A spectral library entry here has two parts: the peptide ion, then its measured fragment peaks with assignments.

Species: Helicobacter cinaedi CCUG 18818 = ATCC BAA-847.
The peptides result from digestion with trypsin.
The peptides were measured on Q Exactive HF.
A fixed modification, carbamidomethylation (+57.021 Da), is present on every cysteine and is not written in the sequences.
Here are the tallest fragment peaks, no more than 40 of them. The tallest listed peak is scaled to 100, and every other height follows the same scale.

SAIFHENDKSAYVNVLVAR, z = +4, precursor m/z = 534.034
110.072:7 (imm H)
120.081:13 (imm F)
129.102:16
131.082:25 (a2)
136.076:34 (imm Y)
143.118:5 (int(VA-CO))
158.092:10 (y1-NH3)
159.077:15 (b2)
171.112:6 (int(VA))
175.119:46 (y1)
185.165:17 (int(VL-CO))
186.123:9
207.113:5
213.159:8 (int(VL))
229.130:16 (y2-NH3)
235.146:5
246.156:26 (y2)
272.160:10 (b3)
322.188:6
328.200:6 (y3-NH3)
345.224:100 (y3)
458.309:91 (y4)
556.286:7 (b5)
557.376:17 (y5)
589.283:6
668.321:14
671.423:15 (y6)
672.418:6
673.307:5 (b12-H2O++)
673.812:5 (b12-H2O++ iso1)
682.301:7
682.823:5
685.333:6 (b6)
709.840:5
717.856:10
736.853:6
789.377:5
914.402:12 (b8)
931.426:11
1042.496:5 (b9)
Probability correct: 0.99

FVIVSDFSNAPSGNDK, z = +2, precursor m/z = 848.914
120.081:31 (imm F)
129.103:10 (y1-H2O)
136.076:4
147.113:5 (y1)
148.076:5
185.165:19 (int(VI-CO))
193.098:12
213.160:14 (int(VI))
219.149:64 (a2)
235.108:4 (int(FS))
244.166:9
247.144:100 (b2)
303.999:6
304.043:4
315.208:6
334.177:4
356.157:3 (int(PSGN))
360.228:34 (b3)
376.184:3 (y3)
433.202:8 (y4)
471.185:14 (int(PSGND))
489.193:5
520.236:6 (y5)
599.276:10 (y6-H2O)
600.265:11 (y6-NH3)
617.289:91 (y6)
622.244:5
688.325:25 (y7)
802.370:11 (y8)
889.402:23 (y9)
890.391:7
905.438:4
1036.475:17 (y10)
1151.499:12 (y11)
1220.529:4 (y12-H2O)
1221.507:5 (y12-NH3)
1238.529:46 (y12)
1337.594:18 (y13)
1450.684:8 (y14)
1469.701:4
Probability correct: 0.99